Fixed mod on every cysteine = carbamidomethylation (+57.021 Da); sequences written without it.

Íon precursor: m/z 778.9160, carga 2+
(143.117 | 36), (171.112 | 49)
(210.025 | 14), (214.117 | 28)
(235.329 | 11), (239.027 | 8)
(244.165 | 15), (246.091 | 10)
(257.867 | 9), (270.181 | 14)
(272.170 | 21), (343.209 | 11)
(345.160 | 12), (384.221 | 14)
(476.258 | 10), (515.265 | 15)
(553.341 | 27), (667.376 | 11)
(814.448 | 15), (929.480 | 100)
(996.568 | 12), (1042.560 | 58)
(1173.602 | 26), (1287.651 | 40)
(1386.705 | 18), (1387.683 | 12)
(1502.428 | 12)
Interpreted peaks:
y2 +PR	272.170
y3 +A	343.209
y5 +PI	553.341
y6 +N	667.376
y7 +F	814.448
y8 +S(fo)	929.480
y9 +I	1042.560
y10 +M	1173.602
y11 +N	1287.651
y12 +V	1386.705
b2 +AV	171.112
b3 +V	270.181
b4 +N	384.221
b5 +M	515.265
a2	143.117
internal VN	214.117
internal NM	246.091
Top hit: AVVNMIS(fo)FNPIAPR
Assignment confidence: 90%
Could also be: n/a
Precursor error: -0.4 ppm
Matched intensity: 81%
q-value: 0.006
Order not fixed by the main ion series: A1-V2, P10-I11, P13-R14

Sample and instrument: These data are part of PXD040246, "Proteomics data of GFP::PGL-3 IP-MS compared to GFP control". Species: Caenorhabditis elegans. Immunoprecipitation-mass spectrometry was used to identify protein components of PGL granules in heat-stressed Caenorhabditis elegans embryos. GFP::PGL-3 was pulled down with GFP-Trap beads from extracts of embryos grown at 26 °C and compared with a GFP-only control pull-down. Digestion of the proteins employed trypsin. Instrument = Orbitrap Exploris 480; fragmentation = HCD.